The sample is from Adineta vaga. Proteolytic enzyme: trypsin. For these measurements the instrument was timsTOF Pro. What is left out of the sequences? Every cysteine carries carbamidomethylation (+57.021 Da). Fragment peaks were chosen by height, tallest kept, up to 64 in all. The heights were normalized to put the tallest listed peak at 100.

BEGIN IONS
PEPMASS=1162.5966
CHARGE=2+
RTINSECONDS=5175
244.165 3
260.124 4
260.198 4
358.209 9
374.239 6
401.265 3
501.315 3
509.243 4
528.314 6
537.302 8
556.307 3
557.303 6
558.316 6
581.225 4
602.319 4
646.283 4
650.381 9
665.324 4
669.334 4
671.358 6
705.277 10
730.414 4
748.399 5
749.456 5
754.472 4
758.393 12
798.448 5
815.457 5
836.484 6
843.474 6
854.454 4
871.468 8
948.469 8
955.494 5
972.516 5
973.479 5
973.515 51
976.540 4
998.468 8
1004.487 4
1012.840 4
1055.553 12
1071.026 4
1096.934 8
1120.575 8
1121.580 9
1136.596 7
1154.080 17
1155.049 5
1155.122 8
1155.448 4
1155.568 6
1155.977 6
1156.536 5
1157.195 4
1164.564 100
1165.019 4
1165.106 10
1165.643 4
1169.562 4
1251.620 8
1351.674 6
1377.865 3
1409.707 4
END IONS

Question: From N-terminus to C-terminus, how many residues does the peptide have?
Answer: It contains 21 residues.

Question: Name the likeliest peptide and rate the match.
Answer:
- LAMLQNSLTTMFPQYGGLNPK, 99%

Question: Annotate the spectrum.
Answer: y2 at 244.165; y3 at 358.209; y5 at 528.314; y7 at 748.399; y9 at 973.515; y10 at 1120.575; y11 at 1251.620; y17²⁺ at 948.469; b5 at 557.303; b6 at 671.358; b7 at 758.393; b8 at 871.468; b9 at 972.516; b12 at 1351.674; b8-NH3 at 854.454; b9-NH3 at 955.494; b10-H2O at 1055.553; a8 at 843.474; precursor-NH3²⁺ at 1154.080; y10 M+1 at 1121.580